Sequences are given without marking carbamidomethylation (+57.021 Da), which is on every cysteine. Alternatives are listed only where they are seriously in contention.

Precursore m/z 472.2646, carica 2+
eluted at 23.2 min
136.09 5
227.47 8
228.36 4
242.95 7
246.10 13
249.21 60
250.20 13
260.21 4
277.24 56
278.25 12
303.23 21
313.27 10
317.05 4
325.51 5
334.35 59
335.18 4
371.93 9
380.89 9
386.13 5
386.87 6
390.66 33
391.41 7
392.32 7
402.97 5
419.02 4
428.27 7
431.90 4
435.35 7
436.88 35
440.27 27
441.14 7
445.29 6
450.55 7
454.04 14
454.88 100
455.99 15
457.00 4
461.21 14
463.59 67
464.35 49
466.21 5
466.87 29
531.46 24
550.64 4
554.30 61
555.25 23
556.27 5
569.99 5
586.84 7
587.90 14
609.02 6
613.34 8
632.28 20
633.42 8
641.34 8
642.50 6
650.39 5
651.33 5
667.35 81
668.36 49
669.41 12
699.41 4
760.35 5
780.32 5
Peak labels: {"y2": 246.10, "y3": 303.23, "y4": 440.27, "y5": 554.30, "y6": 667.35, "y6 2+": 334.35, "y7 2+": 390.66, "b2": 277.24, "b5": 641.34, "y6-NH3": 650.39, "a2": 249.21, "a5": 613.34, "prec-H2O 2+": 463.59, "y4 iso1": 441.14, "y5 iso1": 555.25}
Proposed peptide: YIINHGAR
Chance of being right: 50%
Could also be: YLINHGAR, 50%
Mass alone cannot separate the I and L versions.
Measured neutral mass: 942.515 Da

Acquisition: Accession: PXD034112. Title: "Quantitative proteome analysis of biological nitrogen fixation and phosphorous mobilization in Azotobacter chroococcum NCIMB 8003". Cells washed in phosphate buffer, sonicated, proteins precipitated with 2D Clean-Up kit, resuspended in urea buffer; label-free LC-MS/MS on Orbitrap Fusion. For digestion, trypsin was used. Acquisition details: instrument Orbitrap Fusion, fragmentation CID. Low-resolution MS/MS; allow 0.5 m/z on fragment masses.